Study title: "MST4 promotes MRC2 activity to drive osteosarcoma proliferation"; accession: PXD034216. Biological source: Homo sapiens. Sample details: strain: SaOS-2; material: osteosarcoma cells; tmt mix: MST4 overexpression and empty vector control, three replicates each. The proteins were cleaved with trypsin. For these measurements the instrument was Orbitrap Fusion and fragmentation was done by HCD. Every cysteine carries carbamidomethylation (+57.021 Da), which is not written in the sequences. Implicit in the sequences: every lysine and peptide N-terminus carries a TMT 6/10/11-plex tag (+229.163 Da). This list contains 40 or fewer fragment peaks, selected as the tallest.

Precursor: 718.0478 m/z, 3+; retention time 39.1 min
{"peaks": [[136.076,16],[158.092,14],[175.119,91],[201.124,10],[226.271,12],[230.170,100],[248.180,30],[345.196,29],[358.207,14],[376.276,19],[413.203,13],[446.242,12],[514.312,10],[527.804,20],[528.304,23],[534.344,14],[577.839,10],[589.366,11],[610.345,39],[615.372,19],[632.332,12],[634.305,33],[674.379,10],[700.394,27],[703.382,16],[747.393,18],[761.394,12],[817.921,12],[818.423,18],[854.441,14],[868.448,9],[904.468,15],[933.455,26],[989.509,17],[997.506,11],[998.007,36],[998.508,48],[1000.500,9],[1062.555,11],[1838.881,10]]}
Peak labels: intact tag (230.170) | y1 (175.119) | y8^2+ (610.345) | b4 (634.305) | b1 (345.196) | b7 (933.455) | b5 (747.393) | b6 (818.423) | b14^2+ (989.509) | y10^2+ (703.382) | y14^2+ (904.468) | y1-NH3 (158.092) | b2 (446.242) | y5 (632.332) | b11^2+ (817.921) | b12^2+ (868.448)
Possible peptides:
- DTMGIADKTENTLER	99%
Mods: only the fixed ones | Molecular formula: C84[13C]8H156N22[15N]2O32S | Theoretical neutral mass: 2151.1247 Da | Precursor mass error: -1.5 ppm | Explained intensity: 53% | Backbone bonds with an ion: 10 of 14 | Precursor neutral mass: 2151.122 Da | Order not fixed by the main ion series: M3-G4, K8-E10, L13-E14